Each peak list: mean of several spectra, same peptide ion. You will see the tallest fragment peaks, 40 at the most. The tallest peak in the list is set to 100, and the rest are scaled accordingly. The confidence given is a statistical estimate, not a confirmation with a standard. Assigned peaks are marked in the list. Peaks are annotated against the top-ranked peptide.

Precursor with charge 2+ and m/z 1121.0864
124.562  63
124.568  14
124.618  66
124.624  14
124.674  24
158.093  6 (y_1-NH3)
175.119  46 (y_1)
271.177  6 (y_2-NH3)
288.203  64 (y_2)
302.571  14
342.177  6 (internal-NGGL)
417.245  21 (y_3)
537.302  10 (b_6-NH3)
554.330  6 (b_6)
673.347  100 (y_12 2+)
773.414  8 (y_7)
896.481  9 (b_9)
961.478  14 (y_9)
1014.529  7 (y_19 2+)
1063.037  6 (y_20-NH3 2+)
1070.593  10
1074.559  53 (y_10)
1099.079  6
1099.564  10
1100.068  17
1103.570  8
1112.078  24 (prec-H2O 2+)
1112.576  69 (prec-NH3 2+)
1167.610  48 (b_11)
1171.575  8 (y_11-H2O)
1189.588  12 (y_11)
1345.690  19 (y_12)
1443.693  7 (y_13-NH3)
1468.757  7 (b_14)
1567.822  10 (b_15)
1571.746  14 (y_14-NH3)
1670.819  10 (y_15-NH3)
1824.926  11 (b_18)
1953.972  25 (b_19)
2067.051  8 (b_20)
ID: VNGGLLVQDRDLGMVGAEELR
Match probability: 0.99
Modifications: none; Formula: C94H161N29O32S; Cleavages seen: 11 of 20; Protein: Bifunctional purine biosynthesis protein PurH (purH, P15639); Organism: Escherichia coli; Order taken from the database: V1-N2, G3-L6, V7-D9, G13-M14, G16-E18

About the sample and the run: Derived from Escherichia coli. MS/MS fragmentation: HCD.